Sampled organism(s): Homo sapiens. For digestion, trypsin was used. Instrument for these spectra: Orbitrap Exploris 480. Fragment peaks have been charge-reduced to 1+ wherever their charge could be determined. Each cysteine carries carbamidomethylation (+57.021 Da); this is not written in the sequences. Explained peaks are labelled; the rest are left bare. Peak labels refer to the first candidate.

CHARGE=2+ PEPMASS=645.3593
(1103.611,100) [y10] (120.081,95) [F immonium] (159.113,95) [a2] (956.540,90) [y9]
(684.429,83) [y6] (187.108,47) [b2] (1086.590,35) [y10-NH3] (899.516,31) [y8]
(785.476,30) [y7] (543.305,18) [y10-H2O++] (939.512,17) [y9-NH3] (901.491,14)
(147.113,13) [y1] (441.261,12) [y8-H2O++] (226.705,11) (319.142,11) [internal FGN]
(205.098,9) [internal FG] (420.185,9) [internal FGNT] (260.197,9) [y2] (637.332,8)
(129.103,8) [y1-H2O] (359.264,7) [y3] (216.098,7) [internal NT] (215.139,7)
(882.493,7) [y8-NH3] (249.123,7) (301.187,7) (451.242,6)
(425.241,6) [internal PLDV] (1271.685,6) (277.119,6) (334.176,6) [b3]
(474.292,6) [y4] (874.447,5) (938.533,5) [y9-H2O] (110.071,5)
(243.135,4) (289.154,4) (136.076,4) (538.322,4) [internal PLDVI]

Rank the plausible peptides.
  SVFGNTPLDVIK | 99%

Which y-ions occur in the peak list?
y1, y2, y3, y4, y6, y7, y8, y9 and y10.

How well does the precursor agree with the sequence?
The deviation from the calculated m/z of 645.3586 is +1.0 ppm.

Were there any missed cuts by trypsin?
There are none.

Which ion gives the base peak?
Ion y10 is the peak at m/z 1103.611: the last 10 residues (FGNTPLDVIK), charge 1+.